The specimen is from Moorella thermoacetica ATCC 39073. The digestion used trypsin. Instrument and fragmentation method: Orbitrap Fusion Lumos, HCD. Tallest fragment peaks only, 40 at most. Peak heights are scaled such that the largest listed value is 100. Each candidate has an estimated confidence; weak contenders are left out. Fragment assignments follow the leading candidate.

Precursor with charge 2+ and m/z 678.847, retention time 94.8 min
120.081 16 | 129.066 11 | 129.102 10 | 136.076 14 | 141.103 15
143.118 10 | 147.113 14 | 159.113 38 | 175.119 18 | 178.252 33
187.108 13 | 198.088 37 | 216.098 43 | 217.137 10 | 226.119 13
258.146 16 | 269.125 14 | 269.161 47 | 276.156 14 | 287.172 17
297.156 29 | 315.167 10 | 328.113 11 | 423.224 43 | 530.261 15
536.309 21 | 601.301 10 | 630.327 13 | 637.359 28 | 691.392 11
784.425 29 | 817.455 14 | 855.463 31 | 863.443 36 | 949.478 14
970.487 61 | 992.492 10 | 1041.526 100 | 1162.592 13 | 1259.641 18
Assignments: 175.119 [y1]; 863.443 [y6]; 992.492 [y7]; 1162.592 [y9]; 1259.641 [y10]; 630.327 [y10++]; 423.224 [y6-H2O++]; 136.076 [Y immonium]
Peptide call: PPGLEPWELYR [90%]
Molecular formula: C65H93N15O17 | Protein match: aminodeoxychorismate synthase (Moth_2108, Q2RGN9) | Protein positions: 234-244 | Organism: Moorella thermoacetica | Neutral mass: 1355.679 Da | Order not shown by the fragments: G3-L4, P6-Y10